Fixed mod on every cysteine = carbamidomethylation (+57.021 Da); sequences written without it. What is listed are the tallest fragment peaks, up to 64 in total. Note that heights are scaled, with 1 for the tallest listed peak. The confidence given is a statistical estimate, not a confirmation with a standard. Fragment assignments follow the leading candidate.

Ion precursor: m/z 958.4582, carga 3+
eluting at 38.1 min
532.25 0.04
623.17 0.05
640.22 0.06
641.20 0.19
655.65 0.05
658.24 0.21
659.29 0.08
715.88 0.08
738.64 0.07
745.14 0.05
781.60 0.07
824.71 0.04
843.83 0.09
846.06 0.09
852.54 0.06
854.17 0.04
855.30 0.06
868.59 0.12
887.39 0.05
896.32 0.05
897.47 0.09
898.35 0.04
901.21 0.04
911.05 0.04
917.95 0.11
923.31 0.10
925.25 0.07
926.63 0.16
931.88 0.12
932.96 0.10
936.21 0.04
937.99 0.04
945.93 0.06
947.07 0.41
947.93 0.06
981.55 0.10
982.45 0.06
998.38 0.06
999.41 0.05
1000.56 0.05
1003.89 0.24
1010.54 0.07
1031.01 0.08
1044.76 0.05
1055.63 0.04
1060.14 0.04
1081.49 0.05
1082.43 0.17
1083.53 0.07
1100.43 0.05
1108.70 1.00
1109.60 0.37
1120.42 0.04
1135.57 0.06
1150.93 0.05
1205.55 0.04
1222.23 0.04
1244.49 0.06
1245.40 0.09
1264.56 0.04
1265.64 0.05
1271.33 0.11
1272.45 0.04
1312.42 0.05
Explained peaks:
| m/z | ion |
|---|---|
| 1244.49 | y10 |
| 715.88 | y12(2+) +N(deam)A |
| 846.06 | y14(2+) +EM |
| 947.07 | y16(2+) +TT |
| 1003.89 | y17(2+) +I |
| 1060.14 | y18(2+) +I |
| 1108.70 | y19(2+) +P |
| 1222.23 | y21(2+) +NI |
| 658.24 | b6 |
| 868.59 | b8 +PI |
| 981.55 | b9 +I |
| 1082.43 | b10 +T |
| 1271.33 | b22(2+) |
| 641.20 | b6-17 |
| 659.29 | b6 iso1 |
| 982.45 | b9 iso1 |
| 1083.53 | b10 iso1 |
Proposed peptides:
1. ATEENIPIITTEMN(deam)AYQVCTFLGEK	likely
2. ATEENIPIITTEMNAYQ(deam)VCTFLGEK	long shot
The fragments leave the site open.
Measured neutral mass: 2872.353 Da

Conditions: This one is from Eubacterium limosum. Cells lysed (RIPA, urea/thiourea), TCA precipitated, reduced, alkylated, trypsin digested; online 2D LC (high-pH C18 in 8 fractions, then low-pH C18) on Orbitrap Fusion, data-dependent MS/MS. The sample: strain: ATCC 8486; genome: CP019962.1; material: cells; treatment: gamma-butyrobetaine as growth substrate; dose: 50 mM; medium: defined anaerobic low salt medium. The enzyme used for digestion was trypsin. Spectra were acquired on Orbitrap Fusion. Fragment m/z values are accurate only to about 0.5.